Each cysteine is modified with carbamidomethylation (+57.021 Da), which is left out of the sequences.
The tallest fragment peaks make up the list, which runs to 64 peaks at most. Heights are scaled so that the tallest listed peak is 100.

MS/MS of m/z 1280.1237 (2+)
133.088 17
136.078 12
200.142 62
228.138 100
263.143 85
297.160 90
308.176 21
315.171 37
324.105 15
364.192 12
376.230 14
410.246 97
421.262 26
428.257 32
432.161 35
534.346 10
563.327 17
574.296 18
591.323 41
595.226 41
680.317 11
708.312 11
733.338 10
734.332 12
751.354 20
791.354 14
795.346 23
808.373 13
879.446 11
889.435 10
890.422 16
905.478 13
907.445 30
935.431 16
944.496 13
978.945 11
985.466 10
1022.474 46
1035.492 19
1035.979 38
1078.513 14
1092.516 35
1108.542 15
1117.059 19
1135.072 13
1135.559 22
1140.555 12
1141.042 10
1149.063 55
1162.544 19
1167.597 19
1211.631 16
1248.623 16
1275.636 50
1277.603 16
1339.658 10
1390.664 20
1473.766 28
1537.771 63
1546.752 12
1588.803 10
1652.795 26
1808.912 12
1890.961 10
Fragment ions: 263.143 y2, 376.230 y3, 1339.658 y12, 1537.771 y14, 1652.795 y15, 228.138 b2, 315.171 b3, 428.257 b4, 591.323 b5, 751.354 b6, 808.373 b7, 907.445 b8, 1022.474 b9, 1277.603 b12, 1035.979 b19^2, 1092.516 b20^2, 1149.063 b21^2, 1473.766 y14-64, 1588.803 y15-64, 297.160 b3-18, 410.246 b4-18, 574.296 b5-17, 733.338 b6-18, 734.332 b6-17, 791.354 b7-17, 889.435 b8-18, 890.422 b8-17, 200.142 a2, 563.327 a5, 879.446 a8, 308.176 internal HIG, 324.105 internal YC, 364.192 internal SLY, 421.262 internal IGHL, 432.161 internal CGVD, 136.078 imm. Y
Best hit: NISLYCGVDPTGDSM(ox)HIGHLIPF (fairly confident, 95%)
Modified residues: oxidation on M15 | Elemental formula: C113H171N29O35S2 | Error: +15.4 ppm | Bond coverage: 13 of 22 | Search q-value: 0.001 | Protein match: Tyrosine--tRNA ligase (tyrS, A0A2R8A3N8) | Location: 30-52 | Species: Carnobacterium divergens | Neutral mass: 2558.233 Da | Termini: one end was not made by the enzyme | Order not fixed by the main ion series: N1-I2, P10-T11, D13-H19, P22-F23

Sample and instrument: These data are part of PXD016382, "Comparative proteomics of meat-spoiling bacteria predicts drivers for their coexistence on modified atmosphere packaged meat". Sample details: material: bacterial cells; medium: meat simulation medium; time: exponential growth phase. Cleavage enzyme: trypsin. The instrument in this experiment was Q Exactive HF-X; ions were fragmented by HCD.